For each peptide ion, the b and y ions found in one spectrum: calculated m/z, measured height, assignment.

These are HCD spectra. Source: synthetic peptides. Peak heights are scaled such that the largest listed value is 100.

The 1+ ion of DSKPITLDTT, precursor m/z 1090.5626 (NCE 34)
203.066 3 b2+
221.113 10 y2+
331.161 25 b3+
336.140 7 y3+
428.214 33 b4+
449.224 4 y4+
541.298 45 b5+
550.272 15 y5+
642.346 26 b6+
663.356 2 y6+
755.430 30 b7+
760.409 100 y7+
870.457 36 b8+
888.504 17 y8+
971.504 12 b9+
975.536 44 y9+

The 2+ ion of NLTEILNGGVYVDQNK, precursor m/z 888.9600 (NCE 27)
228.134 65 b2+
261.156 14 y2+
329.182 19 b3+
389.214 22 y3+
458.225 63 b4+
504.241 80 y4+
571.309 52 b5+
603.310 31 y5+
684.393 15 b6+
766.373 59 y6+
922.463 32 y8+
979.484 92 y9+
1093.527 96 y10+
1206.611 100 y11+
1319.695 37 y12+
1448.738 15 y13+
1549.786 13 y14+

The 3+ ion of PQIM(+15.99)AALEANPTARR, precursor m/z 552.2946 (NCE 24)
175.119 3 y1+
226.119 40 b2+
300.682 4 y5++
339.203 9 b3+
393.222 16 y7++
457.744 1 y8++
486.238 4 b4+
514.286 10 y9++
549.804 9 y10++
585.323 14 y11++
600.358 2 y5+
628.312 3 b6+
658.841 34 y12++
715.383 100 y13++
740.882 4 b14++
741.396 3 b7+
779.412 27 y14++
870.439 4 b8+

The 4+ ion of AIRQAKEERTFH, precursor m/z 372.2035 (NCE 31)
156.077 100 y1+
171.118 2 b3++
185.128 4 b2+
235.148 4 b4++
280.651 8 y4++
303.145 7 y2+
339.842 3 y8+++
341.230 16 b3+
345.172 48 y5++
361.540 3 b9+++
395.223 5 b10+++
399.235 9 b7++
404.193 5 y3+
409.693 33 y6++
434.562 86 y10+++
444.246 5 b11+++
469.288 24 b4+
472.257 87 y11+++
473.741 19 y7++
509.259 8 y8++
540.325 14 b5+
560.294 10 y4+
573.289 2 y9++
592.331 2 b10++
668.420 2 b6+
689.337 9 y5+
818.379 14 y6+
946.474 2 y7+

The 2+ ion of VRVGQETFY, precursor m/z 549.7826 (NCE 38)
182.081 100 y1+
256.177 24 b2+
270.666 5 b5++
329.150 39 y2+
335.188 3 b6++
355.245 6 b3+
385.711 6 b7++
412.267 16 b4+
540.325 54 b5+
669.368 98 b6+
770.416 79 b7+
917.484 23 b8+
999.489 1 y8+

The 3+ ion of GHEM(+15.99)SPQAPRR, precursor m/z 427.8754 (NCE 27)
175.119 15 y1+
195.088 87 b2+
324.130 18 b3+
362.714 13 y6++
406.230 19 y7++
479.748 28 y8++
544.269 100 y9++
558.198 3 b5+
724.421 3 y6+

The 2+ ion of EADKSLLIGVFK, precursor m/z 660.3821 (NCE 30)
147.113 38 y1+
201.087 3 b2+
294.181 96 y2+
316.114 2 b3+
393.250 11 y3+
444.209 9 b4+
450.271 64 y4+
464.261 2 b9++
502.829 33 y9++
531.241 9 b5+
560.342 24 y10++
563.355 33 y5+
595.861 22 y11++
644.325 10 b6+
676.439 38 y6+
757.409 12 b7+
789.523 38 y7+
870.493 9 b8+
876.555 100 y8+
927.515 17 b9+
1004.650 15 y9+
1026.583 18 b10+
1119.677 15 y10+
1173.651 8 b11+

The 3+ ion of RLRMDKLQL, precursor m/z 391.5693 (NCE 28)
132.102 26 y1+
213.650 2 b3++
260.160 2 y2+
279.171 1 b4++
336.684 100 b5++
400.732 34 b6++
457.274 17 b7++
521.303 33 b8++
672.361 5 b5+

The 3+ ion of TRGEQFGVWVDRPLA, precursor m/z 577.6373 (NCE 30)
203.139 1 y2+
286.643 3 b5++
300.192 7 y3+
315.178 1 b3+
335.698 3 y6++
360.177 3 b6++
388.688 16 b7++
428.737 18 y7++
438.222 6 b8++
444.220 6 b4+
456.293 17 y4+
478.272 1 y8++
531.262 17 b9++
571.320 77 y5+
572.279 20 b5+
580.796 2 b10++
670.388 95 y6+
716.360 8 b12++
719.347 9 b6+
776.369 77 b7+
821.428 3 b14++
856.468 100 y7+
875.437 76 b8+
955.536 8 y8+
1012.557 6 y9+
1061.516 8 b9+

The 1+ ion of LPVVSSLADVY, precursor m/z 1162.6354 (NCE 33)
182.081 2 y1+
211.144 42 b2+
281.150 2 y2+
310.213 84 b3+
409.281 71 b4+
496.313 35 b5+
583.345 43 b6+
696.429 24 b7+
767.466 18 b8+
882.493 100 b9+
981.562 12 b10+

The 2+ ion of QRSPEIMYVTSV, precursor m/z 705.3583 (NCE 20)
118.086 2 y1+
205.118 47 y2+
285.167 3 b2+
306.166 74 y3+
372.199 2 b3+
405.234 22 y4+
421.713 12 b7++
503.245 78 b8++
552.779 98 b9++
568.298 24 y5+
598.294 5 b5+
603.303 99 b10++
699.338 13 y6+
711.378 25 b6+
812.422 3 y7+
842.419 48 b7+
1005.482 50 b8+
1038.518 1 y9+
1104.551 100 b9+
1125.550 3 y10+
1205.598 27 b10+

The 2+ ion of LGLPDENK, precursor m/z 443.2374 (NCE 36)
147.113 10 y1+
171.113 30 b2+
261.156 44 y2+
284.197 2 b3+
301.643 18 y5++
358.185 1 y6++
390.198 22 y3+
505.225 27 y4+
602.278 100 y5+
715.362 5 y6+
772.384 11 y7+

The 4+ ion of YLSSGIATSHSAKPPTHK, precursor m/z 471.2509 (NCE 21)
147.113 3 y1+
277.155 24 b2+
290.166 3 y5++
364.187 3 b3+
421.226 1 y12+++
433.248 2 y8++
458.921 2 y13+++
477.928 8 y14+++
501.778 2 y9++
506.939 7 y15+++
535.950 100 y16+++
545.294 4 y10++
573.644 8 y17+++
579.325 2 y5+
595.817 8 y11++
621.324 5 b6+
631.336 23 y12++
687.878 6 y13++
692.361 3 b7+
716.389 16 y14++
759.905 4 y15++
803.421 2 y16++

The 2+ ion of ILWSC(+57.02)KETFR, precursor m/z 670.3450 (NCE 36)
175.119 26 y1+
227.175 15 b2+
322.187 4 y2+
340.690 1 y5++
413.255 1 b3+
420.705 10 y6++
423.235 18 y3+
464.221 18 y7++
500.287 2 b4+
552.278 23 y4+
557.261 29 y8++
613.803 14 y9++
680.373 22 y5+
840.403 33 y6+
927.435 100 y7+
1113.515 71 y8+
1226.599 6 y9+